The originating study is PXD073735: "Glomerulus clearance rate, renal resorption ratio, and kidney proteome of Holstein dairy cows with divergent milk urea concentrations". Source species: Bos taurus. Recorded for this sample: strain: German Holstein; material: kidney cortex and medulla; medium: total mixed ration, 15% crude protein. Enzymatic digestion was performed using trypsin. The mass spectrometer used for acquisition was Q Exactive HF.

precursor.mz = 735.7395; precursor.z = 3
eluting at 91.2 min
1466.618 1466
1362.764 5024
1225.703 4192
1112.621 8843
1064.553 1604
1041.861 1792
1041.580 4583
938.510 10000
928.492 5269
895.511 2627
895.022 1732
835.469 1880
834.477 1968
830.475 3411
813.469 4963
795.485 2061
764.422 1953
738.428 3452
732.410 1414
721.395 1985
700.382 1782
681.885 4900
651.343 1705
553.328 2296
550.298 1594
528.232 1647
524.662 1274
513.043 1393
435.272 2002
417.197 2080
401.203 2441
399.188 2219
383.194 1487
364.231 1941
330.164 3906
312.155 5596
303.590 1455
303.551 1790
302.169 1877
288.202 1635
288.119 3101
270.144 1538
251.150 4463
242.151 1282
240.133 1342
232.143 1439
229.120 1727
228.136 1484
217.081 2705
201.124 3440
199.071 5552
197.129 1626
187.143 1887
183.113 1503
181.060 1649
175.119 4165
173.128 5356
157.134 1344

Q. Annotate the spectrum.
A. y1 (175.119); y2 (288.202); y5 (700.382); y6 (813.469); y7 (928.492); y8 (1041.580); y9 (1112.621); y10 (1225.703); y11 (1362.764); y11++ (681.885); y12++ (738.428); y14++ (830.475); y16++ (938.510); b2 (217.081); b3 (330.164); b4 (417.197); b2-H2O (199.071); b3-H2O (312.155); b4-H2O (399.188); b5-H2O (528.232); a3 (302.169); int(SL-CO) (173.128); int(SL-H2O) (183.113); int(SL) (201.124); int(ID) (229.120); int(QI) (242.151); int(IH) (251.150); int(SEA) (288.119); int(IIH) (364.231); int(LSEA) (401.203); int(AIIH) (435.272)

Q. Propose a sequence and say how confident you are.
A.
* [+42.0106]-SSLSEAIIHLAIDLFHQIR, probability 99%

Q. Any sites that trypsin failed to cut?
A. The peptide contains none.